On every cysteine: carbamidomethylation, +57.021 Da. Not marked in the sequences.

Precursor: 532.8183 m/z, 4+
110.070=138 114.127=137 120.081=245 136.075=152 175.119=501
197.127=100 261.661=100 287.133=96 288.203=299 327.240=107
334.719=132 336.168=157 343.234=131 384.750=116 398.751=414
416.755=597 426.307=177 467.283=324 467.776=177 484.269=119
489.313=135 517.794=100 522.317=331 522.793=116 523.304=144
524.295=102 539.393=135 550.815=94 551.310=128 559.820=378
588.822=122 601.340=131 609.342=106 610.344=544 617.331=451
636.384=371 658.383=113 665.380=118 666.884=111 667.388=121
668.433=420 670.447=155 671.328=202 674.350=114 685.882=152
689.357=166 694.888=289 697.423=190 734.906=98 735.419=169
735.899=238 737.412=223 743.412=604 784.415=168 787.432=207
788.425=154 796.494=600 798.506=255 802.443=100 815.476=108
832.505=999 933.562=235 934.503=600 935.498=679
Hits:
1) [Dimethyl]-AAK[Dimethyl]VLEQLTGQTPVFSK[Dimethyl]AR (90%)
Molecular formula: C97H166N26O27 | Mass error: +1.2 ppm | Explained intensity: 48% | Bond coverage: 12 of 18 | Species: Mus musculus | Observed mass: 2127.244 Da | Stretches of unproven order: A1-K3, G10-Q11, P13-V14, S16-A18
Interpreted peaks:
imm(F)	120.081
y1	175.119
internal PV	197.127
internal TGQ	287.133
b3	327.240
b6++	334.719
b7++	398.751
y7++	416.755
b4	426.307
y8++	467.283
y4	489.313
y9-NH3++	522.793
b5	539.393
y10-H2O++	550.815
y10-NH3++	551.310
y10++	559.820
y16+++	601.340
y11++	610.344
y5	636.384
y12++	666.884
y12++ iso1	667.388
b6	668.433
b7	796.494
y7-NH3	815.476
y7	832.505
y8	933.562

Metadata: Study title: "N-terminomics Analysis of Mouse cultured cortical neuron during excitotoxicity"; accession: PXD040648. The sample under study is from Mus musculus. Experimental condition: strain: C57BL/6; material: primary cortical neurons (embryonic, 7 days in vitro); medium: neurobasal medium with B27; extract: N-terminal peptide enrichment (TAILS); fraction: fraction 2. The enzyme used for digestion was trypsin. Precursors were fragmented using HCD; instrument: LTQ Orbitrap.